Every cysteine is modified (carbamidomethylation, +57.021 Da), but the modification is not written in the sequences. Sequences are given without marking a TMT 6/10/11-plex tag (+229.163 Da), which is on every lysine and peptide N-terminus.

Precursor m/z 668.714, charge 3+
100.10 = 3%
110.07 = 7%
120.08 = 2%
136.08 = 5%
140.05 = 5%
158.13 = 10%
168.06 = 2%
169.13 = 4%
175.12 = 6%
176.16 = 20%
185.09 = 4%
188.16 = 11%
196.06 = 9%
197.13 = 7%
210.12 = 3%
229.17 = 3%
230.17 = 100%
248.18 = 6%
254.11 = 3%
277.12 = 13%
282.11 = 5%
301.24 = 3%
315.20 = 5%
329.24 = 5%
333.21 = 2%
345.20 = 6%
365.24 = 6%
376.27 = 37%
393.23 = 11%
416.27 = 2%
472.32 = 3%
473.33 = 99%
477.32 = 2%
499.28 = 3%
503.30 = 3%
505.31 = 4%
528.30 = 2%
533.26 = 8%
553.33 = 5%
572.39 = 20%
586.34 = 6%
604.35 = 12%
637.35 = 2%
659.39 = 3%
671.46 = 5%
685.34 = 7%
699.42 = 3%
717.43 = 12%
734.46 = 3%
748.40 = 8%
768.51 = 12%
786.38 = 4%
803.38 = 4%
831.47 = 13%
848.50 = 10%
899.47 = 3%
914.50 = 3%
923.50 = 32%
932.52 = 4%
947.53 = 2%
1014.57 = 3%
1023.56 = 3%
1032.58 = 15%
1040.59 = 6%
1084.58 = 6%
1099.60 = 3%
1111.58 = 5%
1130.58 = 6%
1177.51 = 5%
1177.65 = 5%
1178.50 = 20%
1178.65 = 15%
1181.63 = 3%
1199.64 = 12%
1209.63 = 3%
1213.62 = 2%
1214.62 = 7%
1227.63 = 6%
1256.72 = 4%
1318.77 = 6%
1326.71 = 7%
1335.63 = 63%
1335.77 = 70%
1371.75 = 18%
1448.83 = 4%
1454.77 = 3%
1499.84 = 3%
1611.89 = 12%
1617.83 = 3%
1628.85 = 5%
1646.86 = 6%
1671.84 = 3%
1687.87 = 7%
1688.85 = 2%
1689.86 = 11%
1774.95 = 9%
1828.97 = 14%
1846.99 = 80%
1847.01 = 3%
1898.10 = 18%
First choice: YYETLKDQEK
Confidence: 90%
Not ruled out: none close
Modified residues: only the fixed ones
Calculated mass: 2003.1184 Da
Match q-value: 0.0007
Protein: C2 domain-containing protein (NEMVEDRAFT_v1g86315, A7RLZ1)
Protein's organism: Nematostella vectensis
Neutral mass: 2003.120 Da
Residues whose order the peaks leave open: none
Matched peaks:
* 136.08 = immonium Y
* 230.17 = whole tag
* 365.24 = a1
* 376.27 = y1
* 393.23 = b1
* 505.31 = y2
* 528.30 = a2
* 553.33 = y5++
* 685.34 = b3
* 748.40 = y4
* 786.38 = b4
* 899.47 = b5
* 1256.72 = b6
* 1371.75 = b7
* 1448.83 = y8
* 1611.89 = y9
* 1628.85 = b9

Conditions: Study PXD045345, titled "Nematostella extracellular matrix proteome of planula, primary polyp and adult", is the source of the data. Organism(s): Nematostella vectensis. Experimental condition: material: decellularized mesoglea (extracellular matrix). Proteins were cut into peptides with trypsin. Run on Q Exactive.